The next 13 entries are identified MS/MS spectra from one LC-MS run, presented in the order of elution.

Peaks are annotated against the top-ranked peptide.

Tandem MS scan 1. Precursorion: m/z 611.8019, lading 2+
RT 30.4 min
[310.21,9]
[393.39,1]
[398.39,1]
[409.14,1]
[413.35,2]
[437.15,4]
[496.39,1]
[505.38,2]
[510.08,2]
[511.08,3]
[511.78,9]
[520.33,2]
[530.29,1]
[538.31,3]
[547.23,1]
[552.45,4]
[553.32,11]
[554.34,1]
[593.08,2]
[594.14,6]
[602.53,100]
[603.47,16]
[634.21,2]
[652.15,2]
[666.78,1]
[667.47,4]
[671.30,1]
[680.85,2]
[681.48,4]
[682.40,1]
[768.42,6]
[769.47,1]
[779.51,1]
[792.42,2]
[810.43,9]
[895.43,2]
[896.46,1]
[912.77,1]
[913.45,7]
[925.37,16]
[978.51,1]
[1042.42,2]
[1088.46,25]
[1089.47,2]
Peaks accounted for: 602.53: prec-H2O++ | 1088.46: y8 | 925.37: y7 | 310.21: y2 | 810.43: y6 | 913.45: b7 | 552.45: y4 | 681.48: y5 | 1089.47: y8 13C | 682.40: y5 13C
Candidate peptides:
1. K[Label:13C(6)]YDEELEER[Label:13C(6)] (confidence 99%)
Elemental formula: C39[13C]12H79N13O21
Intensity explained: 65%
Bonds covered: 6 of 8
Stretches of unproven order: L6-E7, E8-R9

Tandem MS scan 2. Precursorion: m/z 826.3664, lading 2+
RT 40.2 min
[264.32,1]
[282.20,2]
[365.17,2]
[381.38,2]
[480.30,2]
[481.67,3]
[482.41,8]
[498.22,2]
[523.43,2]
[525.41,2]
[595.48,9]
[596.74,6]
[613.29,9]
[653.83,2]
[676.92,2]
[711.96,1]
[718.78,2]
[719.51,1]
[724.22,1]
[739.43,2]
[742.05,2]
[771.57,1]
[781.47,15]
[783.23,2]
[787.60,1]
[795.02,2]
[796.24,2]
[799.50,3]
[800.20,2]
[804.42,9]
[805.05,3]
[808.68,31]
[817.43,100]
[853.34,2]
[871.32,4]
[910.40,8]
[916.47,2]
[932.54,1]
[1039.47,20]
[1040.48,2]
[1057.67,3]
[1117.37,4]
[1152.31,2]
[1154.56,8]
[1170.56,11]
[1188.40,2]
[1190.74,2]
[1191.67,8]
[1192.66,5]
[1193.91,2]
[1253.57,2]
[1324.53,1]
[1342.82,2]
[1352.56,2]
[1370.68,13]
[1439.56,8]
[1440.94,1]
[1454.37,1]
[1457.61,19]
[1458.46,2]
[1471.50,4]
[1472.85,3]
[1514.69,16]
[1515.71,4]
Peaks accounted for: 817.43: prec-H2O++ | 1039.47: y8 | 1457.61: y12 | 1514.69: y13 | 781.47: y6 | 1370.68: y11 | 1170.56: b10 | 595.48: y5 | 613.29: b6 | 1439.56: y12-H2O | 910.40: y7 | 482.41: y4 | 1154.56: y9 | 871.32: b8 | 1471.50: b13 | 1515.71: y13 13C | 742.05: b7 | 1342.82: b12 | 1253.57: b11-H2O | 676.92: y11-H2O++ | 1458.46: y12 13C | 1040.48: y8 13C
Candidate peptides:
1. HGSSEDEEWLTAER[Label:13C(6)] (confidence 99%)
Elemental formula: C62[13C]6H100N20O28
Intensity explained: 67%
Bonds covered: 11 of 13
Stretches of unproven order: S4-E5, T11-A12

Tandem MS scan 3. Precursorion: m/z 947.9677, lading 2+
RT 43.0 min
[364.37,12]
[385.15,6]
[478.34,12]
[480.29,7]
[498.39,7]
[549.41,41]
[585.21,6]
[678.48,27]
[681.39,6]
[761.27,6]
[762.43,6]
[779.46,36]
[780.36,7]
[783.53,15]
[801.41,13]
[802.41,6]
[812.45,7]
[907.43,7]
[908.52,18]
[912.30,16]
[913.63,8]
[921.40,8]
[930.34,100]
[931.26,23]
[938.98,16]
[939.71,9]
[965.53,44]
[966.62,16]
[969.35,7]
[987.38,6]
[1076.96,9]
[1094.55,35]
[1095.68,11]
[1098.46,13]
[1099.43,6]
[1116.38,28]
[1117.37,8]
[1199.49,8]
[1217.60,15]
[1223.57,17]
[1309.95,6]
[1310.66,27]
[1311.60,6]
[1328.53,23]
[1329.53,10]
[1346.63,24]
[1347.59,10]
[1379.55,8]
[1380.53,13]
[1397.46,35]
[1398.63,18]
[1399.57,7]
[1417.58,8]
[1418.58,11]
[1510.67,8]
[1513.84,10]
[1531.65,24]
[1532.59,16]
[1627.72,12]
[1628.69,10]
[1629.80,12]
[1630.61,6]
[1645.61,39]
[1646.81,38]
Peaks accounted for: 930.34: b9 | 965.53: y9 | 549.41: y5 | 1645.61: b16 | 1646.81: b16 13C | 779.46: y7 | 1397.46: y13 | 1094.55: y10 | 1116.38: b11 | 1310.66: y12 | 678.48: y6 | 1531.65: b15 | 1346.63: b13 | 1328.53: b13-H2O | 931.26: b9 13C | 908.52: y8 | 1398.63: y13 13C | 1223.57: y11 | 938.98: prec-H2O++ | 1532.59: b15 13C | 966.62: y9 13C | 1217.60: b12 | 783.53: b8-H2O | 801.41: b8 | 1098.46: b11-H2O | 1380.53: y13-NH3 | 478.34: y4 | 364.37: y3 | 1627.72: b16-H2O | 1095.68: y10 13C | 1347.59: b13 13C | 1628.69: b16-H2O 13C | 1513.84: b15-H2O | 1329.53: b13-H2O 13C | 1199.49: b12-H2O | 1379.55: y13-H2O | 1417.58: b14 | 1117.37: b11 13C | 1510.67: y14 | 780.36: y7 13C | 812.45: y15++ | 480.29: b5-H2O | 498.39: b5 | 969.35: b10-H2O | 1099.43: b11-H2O 13C | 385.15: b4 | 1311.60: y12 13C | 585.21: b6 | 802.41: b8 13C | 987.38: b10 | 762.43: y7-NH3 | 761.27: y7-H2O
Candidate peptides:
1. GTILISSEEGETEANNPK[Label:13C(6)] (confidence 99%)
Elemental formula: C72[13C]6H129N21O33
Intensity explained: 90%
Bonds covered: 14 of 17
Stretches of unproven order: G1-I3, P17-K18

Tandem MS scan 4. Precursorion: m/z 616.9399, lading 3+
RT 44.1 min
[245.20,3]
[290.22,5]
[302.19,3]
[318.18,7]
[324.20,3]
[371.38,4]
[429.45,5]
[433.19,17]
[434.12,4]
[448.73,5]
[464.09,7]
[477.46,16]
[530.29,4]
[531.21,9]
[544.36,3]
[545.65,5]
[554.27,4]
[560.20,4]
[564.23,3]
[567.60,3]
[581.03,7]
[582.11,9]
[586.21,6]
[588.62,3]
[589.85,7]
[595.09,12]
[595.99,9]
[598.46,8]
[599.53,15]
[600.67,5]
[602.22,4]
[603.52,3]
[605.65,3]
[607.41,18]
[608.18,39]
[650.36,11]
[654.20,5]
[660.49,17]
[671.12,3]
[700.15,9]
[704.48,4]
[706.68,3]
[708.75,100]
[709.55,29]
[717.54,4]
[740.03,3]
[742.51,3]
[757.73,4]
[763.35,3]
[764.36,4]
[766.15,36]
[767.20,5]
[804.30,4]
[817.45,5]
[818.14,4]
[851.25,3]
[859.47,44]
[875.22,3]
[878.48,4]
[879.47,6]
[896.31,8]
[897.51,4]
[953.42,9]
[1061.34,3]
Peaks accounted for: 708.75: y13++ | 859.47: y15++ | 766.15: y14++ | 433.19: b3 | 660.49: y12++ | 477.46: y9++ | 953.42: y9 | 700.15: y13-H2O++ or y13-NH3++ | 896.31: b7 | 589.85: b10++ | 318.18: b2 | 290.22: a2 | 554.27: b9++ | 371.38: y3 | 434.12: b3 13C | 530.29: b4 | 897.51: b7 13C | 740.03: b13++ | 763.35: b6-H2O | 742.51: y7
Candidate peptides:
1. MWDPHNDPNAQGDAFK[Label:13C(6)] (confidence 99%)
Elemental formula: C74[13C]6H111N23O26S
Intensity explained: 51%
Bonds covered: 8 of 15
Stretches of unproven order: H5-D7, P8-N9, Q11-D13, A14-K16

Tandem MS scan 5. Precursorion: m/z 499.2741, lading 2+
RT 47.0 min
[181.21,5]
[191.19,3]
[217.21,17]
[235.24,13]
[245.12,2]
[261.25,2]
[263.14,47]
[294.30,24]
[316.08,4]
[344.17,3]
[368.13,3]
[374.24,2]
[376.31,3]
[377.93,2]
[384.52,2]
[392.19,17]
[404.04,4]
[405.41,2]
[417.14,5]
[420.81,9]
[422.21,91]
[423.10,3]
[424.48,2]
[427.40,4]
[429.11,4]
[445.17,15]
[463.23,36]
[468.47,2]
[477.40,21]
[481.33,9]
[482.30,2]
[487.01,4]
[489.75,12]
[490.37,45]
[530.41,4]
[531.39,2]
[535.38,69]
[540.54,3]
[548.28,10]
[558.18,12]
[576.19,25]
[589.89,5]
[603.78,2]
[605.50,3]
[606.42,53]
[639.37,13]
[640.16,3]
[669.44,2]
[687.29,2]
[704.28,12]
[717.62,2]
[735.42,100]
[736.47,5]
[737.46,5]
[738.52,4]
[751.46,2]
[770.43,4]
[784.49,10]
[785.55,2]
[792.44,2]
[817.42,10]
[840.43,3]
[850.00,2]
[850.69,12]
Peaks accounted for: 735.42: y6 | 422.21: y3 | 535.38: y4 | 606.42: y5 | 263.14: b2 | 490.37: prec-H2O++ | 463.23: b4 | 576.19: b5 | 294.30: y2 | 392.19: b3 | 445.17: b4-H2O | 235.24: a2 | 558.18: b5-H2O | 704.28: b6 | 817.42: b7 | 548.28: a5 | 181.21: y1 | 736.47: y6 13C | 423.10: y3 13C | 374.24: b3-H2O | 245.12: b2-H2O | 687.29: b6-NH3
Candidate peptides:
1. FDEAIQLR[Label:13C(6)] (confidence 99%)
Elemental formula: C38[13C]6H70N12O14
Intensity explained: 75%
Bonds covered: 6 of 7
Stretches of unproven order: F1-D2

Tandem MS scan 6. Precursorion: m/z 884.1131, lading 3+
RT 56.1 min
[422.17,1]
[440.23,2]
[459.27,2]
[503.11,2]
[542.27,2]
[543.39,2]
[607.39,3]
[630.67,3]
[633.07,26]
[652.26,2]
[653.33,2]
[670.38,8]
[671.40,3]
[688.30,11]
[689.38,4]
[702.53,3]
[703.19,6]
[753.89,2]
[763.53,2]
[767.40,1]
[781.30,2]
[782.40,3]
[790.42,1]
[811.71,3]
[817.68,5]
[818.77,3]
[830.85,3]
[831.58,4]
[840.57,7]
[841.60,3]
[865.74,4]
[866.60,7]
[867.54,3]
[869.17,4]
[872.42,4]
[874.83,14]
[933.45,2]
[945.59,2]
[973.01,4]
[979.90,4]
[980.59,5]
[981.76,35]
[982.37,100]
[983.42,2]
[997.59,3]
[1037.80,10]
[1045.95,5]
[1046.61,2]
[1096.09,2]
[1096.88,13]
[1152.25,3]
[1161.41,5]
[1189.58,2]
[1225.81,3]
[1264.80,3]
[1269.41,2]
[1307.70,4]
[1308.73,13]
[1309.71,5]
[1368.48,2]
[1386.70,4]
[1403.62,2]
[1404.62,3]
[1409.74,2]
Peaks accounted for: 982.37: y18++ | 633.07: y12++ | 1096.88: y20++ | 688.30: b6 | 670.38: b6-H2O | 1045.95: y19++ | 869.17: y16++ | 1386.70: b12 | 671.40: b6-H2O 13C | 1264.80: y12 | 1225.81: y22++ | 607.39: y5 | 1269.41: y23++ | 763.53: y7
Candidate peptides:
1. ISEETQPETEELPPVAHGVPITDR[Label:13C(6)] (confidence 99%)
Elemental formula: C108[13C]6H182N30O42
Intensity explained: 47%
Bonds covered: 9 of 23
Stretches of unproven order: P7-E8, T9-L12, P13-H17, G18-V19, P20-R24

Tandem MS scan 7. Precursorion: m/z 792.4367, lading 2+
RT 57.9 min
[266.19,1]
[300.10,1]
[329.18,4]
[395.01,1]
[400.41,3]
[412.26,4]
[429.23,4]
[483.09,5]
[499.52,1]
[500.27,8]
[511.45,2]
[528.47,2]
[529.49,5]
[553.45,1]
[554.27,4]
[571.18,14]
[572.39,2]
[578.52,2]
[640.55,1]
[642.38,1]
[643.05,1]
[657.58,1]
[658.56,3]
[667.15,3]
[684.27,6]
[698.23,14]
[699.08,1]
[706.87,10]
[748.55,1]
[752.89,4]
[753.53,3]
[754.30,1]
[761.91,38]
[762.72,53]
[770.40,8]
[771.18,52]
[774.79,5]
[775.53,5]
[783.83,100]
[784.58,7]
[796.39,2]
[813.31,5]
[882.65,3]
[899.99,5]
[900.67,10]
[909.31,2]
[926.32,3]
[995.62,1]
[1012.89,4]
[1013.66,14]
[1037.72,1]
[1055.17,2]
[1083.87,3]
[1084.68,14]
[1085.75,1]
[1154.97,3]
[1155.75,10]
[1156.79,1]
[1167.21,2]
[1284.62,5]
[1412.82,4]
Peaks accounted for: 1013.66: b9 | 1084.68: b10 | 571.18: y5 | 900.67: b8 | 500.27: y4 | 1284.62: b12 | 882.65: b8-H2O | 1085.75: b10 13C
Candidate peptides:
1. SIEELDNVLASIFK[Label:13C(6)] (confidence 98%)
Elemental formula: C65[13C]6H116N16O24
Intensity explained: 14%
Bonds covered: 4 of 13
Stretches of unproven order: S1-V8, S11-I12, F13-K14

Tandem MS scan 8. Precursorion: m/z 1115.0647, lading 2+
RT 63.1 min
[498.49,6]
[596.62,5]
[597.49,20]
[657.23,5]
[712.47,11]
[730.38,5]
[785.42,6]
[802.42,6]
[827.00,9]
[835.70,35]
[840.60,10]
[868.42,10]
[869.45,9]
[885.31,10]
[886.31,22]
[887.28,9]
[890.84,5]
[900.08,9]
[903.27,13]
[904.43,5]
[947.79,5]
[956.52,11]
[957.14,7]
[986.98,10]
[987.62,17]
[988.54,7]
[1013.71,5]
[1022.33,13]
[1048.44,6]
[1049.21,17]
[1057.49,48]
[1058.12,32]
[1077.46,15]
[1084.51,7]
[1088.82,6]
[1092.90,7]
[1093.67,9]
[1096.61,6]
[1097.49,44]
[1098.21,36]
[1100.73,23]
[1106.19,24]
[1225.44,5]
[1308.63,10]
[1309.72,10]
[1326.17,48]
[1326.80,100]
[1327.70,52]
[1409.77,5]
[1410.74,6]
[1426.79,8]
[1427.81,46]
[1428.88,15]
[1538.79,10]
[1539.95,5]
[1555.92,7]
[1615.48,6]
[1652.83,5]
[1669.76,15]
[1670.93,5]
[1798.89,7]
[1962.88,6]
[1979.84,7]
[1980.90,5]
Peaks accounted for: 1326.80: y11 | 1327.70: y11 13C | 1057.49: y18++ | 1427.81: y12 | 835.70: y14++ | 1106.19: prec-H2O++ | 1100.73: y9 | 886.31: b8-NH3 | 597.49: y5 | 987.62: y8 | 1669.76: y14 | 1428.88: y12 13C | 903.27: b8 | 1022.33: y17++ | 712.47: y6 | 956.52: y16++ | 840.60: y7 | 1538.79: y13-NH3 | 885.31: b8-H2O | 900.08: y15++ | 887.28: b8-NH3 13C | 988.54: y8 13C | 1555.92: y13 | 1798.89: y15 | 785.42: b7-NH3 | 1410.74: y12-NH3 | 1962.88: b17-NH3 | 802.42: b7 | 498.49: y4 | 1539.95: y13-NH3 13C | 1670.93: y14 13C | 657.23: b6-NH3 | 1652.83: y14-NH3 | 904.43: b8 13C | 1409.77: y12-H2O
Candidate peptides:
1. DAMLENQTPELFQDVNK[Label:13C(6)]PK[Label:13C(6)] (confidence 99%)
Elemental formula: C84[13C]12H153N25O33S
Intensity explained: 63%
Bonds covered: 14 of 18
Stretches of unproven order: P9-E10, N16-K19

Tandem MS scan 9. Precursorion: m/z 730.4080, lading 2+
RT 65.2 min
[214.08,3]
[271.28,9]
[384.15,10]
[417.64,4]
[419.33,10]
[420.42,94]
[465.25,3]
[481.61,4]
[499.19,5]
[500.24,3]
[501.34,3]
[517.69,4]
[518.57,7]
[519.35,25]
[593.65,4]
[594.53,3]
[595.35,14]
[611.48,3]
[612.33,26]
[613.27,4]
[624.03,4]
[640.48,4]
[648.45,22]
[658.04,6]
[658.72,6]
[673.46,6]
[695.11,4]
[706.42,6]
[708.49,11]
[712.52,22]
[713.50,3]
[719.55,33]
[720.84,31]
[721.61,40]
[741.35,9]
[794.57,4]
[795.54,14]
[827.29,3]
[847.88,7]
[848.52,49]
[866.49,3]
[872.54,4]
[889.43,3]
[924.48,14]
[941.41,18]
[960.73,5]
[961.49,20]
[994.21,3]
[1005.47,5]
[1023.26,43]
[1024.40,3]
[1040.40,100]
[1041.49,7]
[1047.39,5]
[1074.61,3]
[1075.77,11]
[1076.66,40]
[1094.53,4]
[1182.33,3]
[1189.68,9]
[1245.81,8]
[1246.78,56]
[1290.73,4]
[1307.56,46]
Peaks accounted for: 1040.40: b10 | 420.42: y4 | 1246.78: y12 | 848.52: y8 | 1307.56: b13 | 721.61: prec-H2O++ | 1076.66: y10 | 719.55: y7 | 612.33: b6 | 519.35: y5 | 648.45: y6 | 961.49: y9 | 941.41: b9 | 595.35: b6-NH3 or y11++ | 795.54: b8-NH3 | 924.48: b9-NH3 | 384.15: b4 | 271.28: b3 | 741.35: b7 | 1189.68: y11 | 1041.49: b10 13C | 673.46: y13++ | 499.19: b5 | 624.03: y12++ | 1290.73: b13-NH3 | 613.27: b6 13C | 794.57: b8-H2O | 214.08: b2
Candidate peptides:
1. NVGLDIEAEVPAVK[Label:13C(6)] (confidence 99%)
Elemental formula: C58[13C]6H108N16O22
Intensity explained: 73%
Bonds covered: 11 of 13
Stretches of unproven order: P11-V13

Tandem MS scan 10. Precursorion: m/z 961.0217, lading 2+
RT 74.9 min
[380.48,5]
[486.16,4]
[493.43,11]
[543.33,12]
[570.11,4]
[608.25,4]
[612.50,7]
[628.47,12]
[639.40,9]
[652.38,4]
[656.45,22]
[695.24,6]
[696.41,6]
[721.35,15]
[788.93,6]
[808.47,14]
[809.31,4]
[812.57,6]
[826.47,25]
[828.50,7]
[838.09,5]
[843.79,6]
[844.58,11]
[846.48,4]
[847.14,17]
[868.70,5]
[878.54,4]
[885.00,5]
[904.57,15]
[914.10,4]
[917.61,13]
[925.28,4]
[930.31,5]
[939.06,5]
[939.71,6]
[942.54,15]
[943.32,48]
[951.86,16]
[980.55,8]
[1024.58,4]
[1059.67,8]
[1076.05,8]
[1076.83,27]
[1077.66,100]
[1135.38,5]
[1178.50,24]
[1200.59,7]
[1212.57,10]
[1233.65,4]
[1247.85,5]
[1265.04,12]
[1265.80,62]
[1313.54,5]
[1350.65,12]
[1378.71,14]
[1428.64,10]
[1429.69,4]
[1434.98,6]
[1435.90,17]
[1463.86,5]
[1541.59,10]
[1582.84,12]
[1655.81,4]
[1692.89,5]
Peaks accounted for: 1077.66: y10 | 1265.80: y12 | 826.47: b8-H2O | 1178.50: y11 | 656.45: b6 | 1435.90: y14 | 847.14: y16-H2O++ | 951.86: prec-H2O++ | 721.35: y6 | 904.57: y17++ | 1378.71: y13 | 628.47: a6 | 1582.84: y15 | 543.33: b5 | 844.58: b8 | 493.43: y4 | 1428.64: b14 | 1541.59: b15 | 639.40: b6-NH3 | 980.55: y9 | 1059.67: y10-H2O | 1200.59: b12 | 380.48: y3 | 1247.85: y12-H2O | 1313.54: b13 | 1692.89: y16-H2O | 1655.81: b16 | 1429.69: b14 13C | 486.16: b4 | 608.25: y5
Candidate peptides:
1. LPQFGISTPGSDLDINIK[Label:13C(6)] (confidence 99%)
Elemental formula: C80[13C]6H139N21O28
Intensity explained: 63%
Bonds covered: 13 of 17
Stretches of unproven order: P2-Q3, G10-D12, I17-K18

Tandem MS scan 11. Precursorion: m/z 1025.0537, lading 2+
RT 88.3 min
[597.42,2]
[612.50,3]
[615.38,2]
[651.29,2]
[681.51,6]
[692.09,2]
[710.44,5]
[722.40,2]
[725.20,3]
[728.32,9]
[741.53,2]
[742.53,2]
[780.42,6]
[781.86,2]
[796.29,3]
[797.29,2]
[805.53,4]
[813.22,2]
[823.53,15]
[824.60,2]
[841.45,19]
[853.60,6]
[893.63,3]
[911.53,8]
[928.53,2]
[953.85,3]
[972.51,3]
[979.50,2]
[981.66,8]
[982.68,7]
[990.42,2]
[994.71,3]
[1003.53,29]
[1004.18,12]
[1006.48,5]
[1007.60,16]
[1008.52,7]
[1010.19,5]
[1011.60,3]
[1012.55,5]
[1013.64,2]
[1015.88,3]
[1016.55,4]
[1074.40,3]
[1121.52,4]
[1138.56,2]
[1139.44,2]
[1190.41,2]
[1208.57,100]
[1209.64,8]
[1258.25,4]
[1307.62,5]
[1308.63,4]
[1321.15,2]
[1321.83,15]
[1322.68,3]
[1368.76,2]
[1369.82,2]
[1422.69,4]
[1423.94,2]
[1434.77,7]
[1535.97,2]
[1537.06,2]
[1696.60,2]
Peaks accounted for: 1208.57: y11 | 841.45: b8 | 1321.83: y12 | 823.53: b8-H2O | 728.32: b7 | 1209.64: y11 13C | 911.53: y8 | 1434.77: y13 | 710.44: b7-H2O | 1012.55: y9 | 1322.68: y12 13C | 597.42: b6-H2O | 615.38: b6 | 1138.56: b11 | 824.60: b8-H2O 13C | 1013.64: y9 13C
Candidate peptides:
1. ATSELILLPVTGLEC[Carbamidomethyl]VGDR[Label:13C(6)] (confidence 90%)
Elemental formula: C82[13C]6H151N23O30S
Intensity explained: 50%
Bonds covered: 5 of 18
Stretches of unproven order: A1-I6, P9-V10, G12-R19

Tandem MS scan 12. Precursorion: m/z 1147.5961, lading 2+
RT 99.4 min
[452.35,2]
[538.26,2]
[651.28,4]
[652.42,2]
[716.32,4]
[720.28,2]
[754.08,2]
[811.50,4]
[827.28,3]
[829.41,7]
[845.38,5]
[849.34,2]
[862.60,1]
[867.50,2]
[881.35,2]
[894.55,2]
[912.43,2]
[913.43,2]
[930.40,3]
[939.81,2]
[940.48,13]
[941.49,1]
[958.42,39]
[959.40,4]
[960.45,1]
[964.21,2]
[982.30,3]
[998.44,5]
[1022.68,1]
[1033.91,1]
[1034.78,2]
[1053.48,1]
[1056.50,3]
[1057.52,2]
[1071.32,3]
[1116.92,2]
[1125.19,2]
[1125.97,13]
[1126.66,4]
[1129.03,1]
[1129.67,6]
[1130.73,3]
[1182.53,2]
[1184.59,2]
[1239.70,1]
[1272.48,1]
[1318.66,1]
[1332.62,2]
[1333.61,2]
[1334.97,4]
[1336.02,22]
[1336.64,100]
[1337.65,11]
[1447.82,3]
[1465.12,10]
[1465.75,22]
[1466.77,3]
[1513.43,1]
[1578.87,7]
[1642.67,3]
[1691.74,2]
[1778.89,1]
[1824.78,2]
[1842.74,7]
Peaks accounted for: 1336.64: y11 | 958.42: b8 | 1465.75: y12 | 940.48: b8-H2O | 1337.65: y11 13C | 829.41: b7 | 1578.87: y13 | 1842.74: b16 | 716.32: b6 | 811.50: b7-H2O | 959.40: b8 13C | 1466.77: y12 13C | 930.40: a8 | 1447.82: y12-H2O | 1642.67: b14 | 652.42: y5 | 1182.53: y9 | 894.55: y7 | 941.49: b8-H2O 13C | 1318.66: y11-H2O
Candidate peptides:
1. LLC[Carbamidomethyl]ESLLEPGC[Carbamidomethyl]QLESLWIK[Label:13C(6)] (confidence 99%)
Elemental formula: C96[13C]6H166N24O31S2
Intensity explained: 64%
Bonds covered: 7 of 18
Stretches of unproven order: L1-L6, P9-G10, C11-Q12, L13-E14, S15-L16, W17-K19

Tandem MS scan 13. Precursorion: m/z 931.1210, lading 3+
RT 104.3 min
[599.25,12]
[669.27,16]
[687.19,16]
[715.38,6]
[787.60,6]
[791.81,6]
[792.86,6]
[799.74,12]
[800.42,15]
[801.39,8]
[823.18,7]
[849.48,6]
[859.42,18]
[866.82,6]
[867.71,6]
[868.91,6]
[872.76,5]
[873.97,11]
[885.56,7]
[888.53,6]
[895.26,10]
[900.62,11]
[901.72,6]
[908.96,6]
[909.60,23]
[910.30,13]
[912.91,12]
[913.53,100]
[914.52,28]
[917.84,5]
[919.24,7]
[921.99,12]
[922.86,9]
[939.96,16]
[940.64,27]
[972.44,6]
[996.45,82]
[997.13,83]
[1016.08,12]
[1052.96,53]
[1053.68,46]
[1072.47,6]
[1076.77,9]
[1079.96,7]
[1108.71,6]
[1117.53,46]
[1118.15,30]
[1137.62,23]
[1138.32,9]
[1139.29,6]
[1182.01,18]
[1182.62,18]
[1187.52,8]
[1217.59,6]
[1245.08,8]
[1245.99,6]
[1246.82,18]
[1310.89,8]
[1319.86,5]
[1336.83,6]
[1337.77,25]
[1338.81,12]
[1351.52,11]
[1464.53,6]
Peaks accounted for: 913.53: b8 | 996.45: y17++ | 1052.96: y18++ | 1117.53: y19++ | 914.52: b8 13C | 1246.82: y21++ | 1182.01: y20++ | 669.27: b6-H2O | 687.19: b6 | 939.96: y16++ | 800.42: b7 | 1351.52: y11 | 1076.77: y9 or b19-H2O++ | 801.39: b7 13C | 849.48: y7 | 1108.71: y19-H2O++ | 1464.53: y12
Candidate peptides:
1. GIEEEEILPGFILC[Carbamidomethyl]DLNNLC[Carbamidomethyl]HSGR[Label:13C(6)] (confidence 90%)
Elemental formula: C113[13C]6H189N33O40S2
Intensity explained: 43%
Bonds covered: 9 of 23
Stretches of unproven order: G1-E3, P9-I12, C14-N17, N18-R24

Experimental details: Sampled organism(s): Mus musculus. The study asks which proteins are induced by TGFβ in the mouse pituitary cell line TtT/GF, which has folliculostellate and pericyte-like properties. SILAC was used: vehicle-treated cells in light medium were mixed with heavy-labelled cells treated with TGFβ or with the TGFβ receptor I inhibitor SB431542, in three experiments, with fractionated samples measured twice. Sample details: strain: TtT/GF; material: cultured cells; silac mix: vehicle (light) and SB431542 TGFβ receptor I inhibitor (heavy); fraction: fraction 2. Protein cleavage by trypsin. The mass spectrometer used for acquisition was LTQ Orbitrap. Fragment masses are of low resolution, good to about 0.5 m/z.